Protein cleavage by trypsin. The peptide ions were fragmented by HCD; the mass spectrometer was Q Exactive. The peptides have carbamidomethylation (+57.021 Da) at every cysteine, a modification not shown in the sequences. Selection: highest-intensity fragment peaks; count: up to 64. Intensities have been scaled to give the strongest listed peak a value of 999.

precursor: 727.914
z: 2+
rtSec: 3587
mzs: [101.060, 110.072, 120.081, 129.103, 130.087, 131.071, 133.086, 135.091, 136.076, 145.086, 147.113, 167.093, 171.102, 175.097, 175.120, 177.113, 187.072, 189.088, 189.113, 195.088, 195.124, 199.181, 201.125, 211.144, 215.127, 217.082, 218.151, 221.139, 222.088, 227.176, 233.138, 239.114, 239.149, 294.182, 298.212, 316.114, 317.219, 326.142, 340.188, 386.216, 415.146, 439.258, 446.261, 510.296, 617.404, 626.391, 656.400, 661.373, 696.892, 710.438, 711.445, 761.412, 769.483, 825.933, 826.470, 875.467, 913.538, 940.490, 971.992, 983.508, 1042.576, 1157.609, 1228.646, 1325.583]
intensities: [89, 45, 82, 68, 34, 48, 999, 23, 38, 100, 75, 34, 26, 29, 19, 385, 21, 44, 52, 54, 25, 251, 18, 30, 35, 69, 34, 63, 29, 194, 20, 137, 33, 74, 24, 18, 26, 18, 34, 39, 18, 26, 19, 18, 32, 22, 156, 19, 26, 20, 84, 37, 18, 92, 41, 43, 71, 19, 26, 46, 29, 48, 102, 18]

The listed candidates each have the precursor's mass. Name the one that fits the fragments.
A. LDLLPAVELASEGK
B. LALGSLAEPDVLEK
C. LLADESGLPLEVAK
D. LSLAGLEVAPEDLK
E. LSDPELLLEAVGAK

Chosen: C (LLADESGLPLEVAK).

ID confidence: high, 99%
Identified fragments: 199.181 a2, 227.176 b2, 656.400 y6, 1228.646 y12, 147.113 y1, 913.538 y9, 129.103 y1-H2O, 1157.609 y11, 130.087 y1-NH3, 218.151 y2, 340.188 internal PLE, 1042.576 y10, 317.219 y3, 439.258 internal PLEV, 298.212 b3, 446.261 y4, 510.296 internal PLEVA, 316.114 internal ADE, 201.125 y2-NH3, 769.483 y7